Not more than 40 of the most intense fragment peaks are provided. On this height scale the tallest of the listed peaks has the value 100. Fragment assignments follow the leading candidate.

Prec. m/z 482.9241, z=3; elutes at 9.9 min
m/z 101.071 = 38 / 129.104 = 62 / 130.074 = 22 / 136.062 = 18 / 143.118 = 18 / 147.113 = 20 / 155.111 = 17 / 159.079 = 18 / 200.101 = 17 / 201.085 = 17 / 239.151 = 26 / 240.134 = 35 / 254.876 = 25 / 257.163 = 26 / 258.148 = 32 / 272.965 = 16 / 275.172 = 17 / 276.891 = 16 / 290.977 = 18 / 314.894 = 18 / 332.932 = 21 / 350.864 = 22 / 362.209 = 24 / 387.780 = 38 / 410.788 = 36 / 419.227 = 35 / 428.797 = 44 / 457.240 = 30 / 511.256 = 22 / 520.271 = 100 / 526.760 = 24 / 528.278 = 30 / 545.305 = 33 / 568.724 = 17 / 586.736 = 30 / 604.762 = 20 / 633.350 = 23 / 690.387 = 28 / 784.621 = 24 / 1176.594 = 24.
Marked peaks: 147.113: y1 +K; 275.172: y2 +Q; 362.209: y3 +S; 419.227: y4 +G; 520.271: y5 +T; 633.350: y6 +I; 690.387: y7 +G; 257.163: b2 +KQ; 457.240: b4 +AE; 528.278: b5 +A; 129.104: y1-H2O; 258.148: y2-NH3; 239.151: b2-H2O; 240.134: b2-NH3; 511.256: b5-NH3; 159.079: internal TG; 101.071: imm Q
Interpretation: KQAEAQTGITGSQK (prob. 0.99)
Modified residues: none | Cleavages seen: 10 of 13 | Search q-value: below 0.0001 | From protein: 2-oxoglutarate dehydrogenase E1/E2 component (odhA, Q8NRC3) | Protein positions: 813-826 | Protein's organism: Corynebacterium glutamicum | Precursor neutral mass: 1445.750 Da | Residues the ladder does not order: K1-Q2, A3-E4, Q6-T7

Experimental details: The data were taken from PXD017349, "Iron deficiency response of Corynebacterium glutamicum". This sample is of Corynebacterium glutamicum ATCC 13032 origin. Sample conditions: strain: ATCC 13032; genotype: wild type; material: cells; medium: glucose minimal medium; time: late exponential phase; treatment: regular iron; dose: 36 µM iron. Digestion was done with trypsin. Run on TripleTOF 6600.